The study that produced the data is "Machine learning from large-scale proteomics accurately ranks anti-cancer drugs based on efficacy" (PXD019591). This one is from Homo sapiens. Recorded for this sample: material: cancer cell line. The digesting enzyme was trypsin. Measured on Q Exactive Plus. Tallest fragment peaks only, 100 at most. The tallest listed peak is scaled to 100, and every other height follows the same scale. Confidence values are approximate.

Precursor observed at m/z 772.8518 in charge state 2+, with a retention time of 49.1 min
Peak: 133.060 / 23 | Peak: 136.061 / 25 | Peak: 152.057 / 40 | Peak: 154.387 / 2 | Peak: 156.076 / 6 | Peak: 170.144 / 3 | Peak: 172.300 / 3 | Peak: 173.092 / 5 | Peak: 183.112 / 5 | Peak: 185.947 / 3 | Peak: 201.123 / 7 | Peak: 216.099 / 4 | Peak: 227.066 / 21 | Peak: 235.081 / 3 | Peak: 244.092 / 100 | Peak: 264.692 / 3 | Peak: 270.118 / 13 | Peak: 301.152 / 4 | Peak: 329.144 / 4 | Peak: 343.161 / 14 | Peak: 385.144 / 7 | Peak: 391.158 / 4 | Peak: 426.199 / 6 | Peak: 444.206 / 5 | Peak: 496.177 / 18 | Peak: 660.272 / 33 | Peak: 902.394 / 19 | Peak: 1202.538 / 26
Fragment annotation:
| m/z | ion |
|---|---|
| 156.076 | y1 |
| 173.092 | internal-TA |
| 183.112 | internal-VT-H2O |
| 201.123 | internal-VT |
| 216.099 | a2 |
| 227.066 | b2-NH3 |
| 244.092 | b2 |
| 270.118 | y2 |
| 301.152 | internal-TAQ |
| 329.144 | internal-AQE |
| 343.161 | b3 |
| 385.144 | y3 |
| 391.158 | internal-FQD |
| 426.199 | b4-H2O |
| 444.206 | b4 |
| 496.177 | y4-NH3 |
| 660.272 | y5 |
| 902.394 | y7 |
| 1202.538 | y10 |
Hits:
  DQVTAQEIFQDNH	99%
Source protein: X-ray repair cross-complementing protein 5 (XRCC5, P13010); Organism: Homo sapiens; Observed mass: 1543.689 Da; Residues whose order the peaks leave open: D1-Q2, A5-Q6, E7-I8, F9-Q10